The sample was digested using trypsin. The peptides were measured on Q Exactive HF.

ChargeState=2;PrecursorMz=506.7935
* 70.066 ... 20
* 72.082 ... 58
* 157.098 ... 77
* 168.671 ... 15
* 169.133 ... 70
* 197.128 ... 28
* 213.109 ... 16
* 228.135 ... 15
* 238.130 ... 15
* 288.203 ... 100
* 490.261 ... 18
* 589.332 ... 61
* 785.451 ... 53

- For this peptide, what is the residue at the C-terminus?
  R, arginine.

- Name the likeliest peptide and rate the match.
  VGAPVVSDIR (confident)

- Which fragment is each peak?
  288.203 y2, 157.098 b2, 169.133 internal PV-CO, 589.332 y5, 72.082 imm(V), 785.451 y7, 197.128 internal PV, 70.066 imm(P), 490.261 y4, 228.135 b3

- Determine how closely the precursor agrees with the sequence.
  The expected m/z is 506.7929, making the error +1.1 ppm.

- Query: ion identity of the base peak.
  At m/z 288.203 the ion is y2, which denotes the last 2 residues (IR), charge 1+.